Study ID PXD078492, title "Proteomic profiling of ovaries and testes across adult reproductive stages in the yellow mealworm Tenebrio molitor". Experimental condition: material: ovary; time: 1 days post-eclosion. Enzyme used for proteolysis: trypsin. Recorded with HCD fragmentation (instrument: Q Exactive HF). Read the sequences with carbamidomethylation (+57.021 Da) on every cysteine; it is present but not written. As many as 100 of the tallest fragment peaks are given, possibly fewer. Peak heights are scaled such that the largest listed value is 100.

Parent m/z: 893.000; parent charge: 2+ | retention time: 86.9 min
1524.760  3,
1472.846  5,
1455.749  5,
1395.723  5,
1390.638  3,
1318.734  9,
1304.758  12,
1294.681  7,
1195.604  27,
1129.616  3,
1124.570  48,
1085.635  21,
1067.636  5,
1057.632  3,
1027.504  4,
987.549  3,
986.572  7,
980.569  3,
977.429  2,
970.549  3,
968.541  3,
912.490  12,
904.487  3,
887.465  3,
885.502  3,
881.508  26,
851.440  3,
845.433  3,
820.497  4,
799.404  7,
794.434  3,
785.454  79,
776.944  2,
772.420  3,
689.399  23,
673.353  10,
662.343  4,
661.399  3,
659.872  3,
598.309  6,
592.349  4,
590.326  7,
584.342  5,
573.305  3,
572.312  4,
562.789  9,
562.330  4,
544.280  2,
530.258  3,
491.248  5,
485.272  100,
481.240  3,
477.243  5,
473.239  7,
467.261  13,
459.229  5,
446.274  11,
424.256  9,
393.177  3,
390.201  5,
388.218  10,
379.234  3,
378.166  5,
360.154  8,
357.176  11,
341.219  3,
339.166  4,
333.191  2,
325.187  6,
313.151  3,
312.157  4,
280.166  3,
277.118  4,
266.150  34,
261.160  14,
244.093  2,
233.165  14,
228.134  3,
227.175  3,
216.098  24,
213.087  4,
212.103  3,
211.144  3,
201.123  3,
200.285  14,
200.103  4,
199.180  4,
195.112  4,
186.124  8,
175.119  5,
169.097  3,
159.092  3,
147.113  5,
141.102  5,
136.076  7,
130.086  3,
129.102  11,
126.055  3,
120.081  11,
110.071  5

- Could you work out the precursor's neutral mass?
  Multiplying (m/z − 1.00728) by 2 gives a neutral mass of 1783.985 Da.

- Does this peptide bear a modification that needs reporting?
  No reportable modification.

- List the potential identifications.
  TNPPAPNLVPVTVPPGSK (99%)

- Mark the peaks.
    129.10 y1-H2O
  130.09 y1-NH3
  147.11 y1
  216.10 b2
  266.15 int. PPA
  313.15 b3
  325.19 int. PNL
  339.17 int. PPGS
  388.22 y4
  393.18 b4-NH3
  424.26 int. PNLV
  467.26 y5-H2O
  477.24 int. PPAPN
  481.24 b5
  485.27 y5
  584.34 y6
  590.33 int. PPAPNL
  592.35 int. PAPNLV
  776.94 y16-NH3++
  785.45 y16++
  881.51 y9
  887.47 b9-NH3
  904.49 b9
  980.57 y10
  1304.76 y13
  1472.85 y15

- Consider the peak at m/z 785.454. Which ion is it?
  The ion y16++ gives the peak at m/z 785.454; it corresponds to the last 16 residues (PPAPNLVPVTVPPGSK), charge 2+.

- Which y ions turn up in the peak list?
  y1, y4, y5, y6, y9, y10, y13, y15 and y16.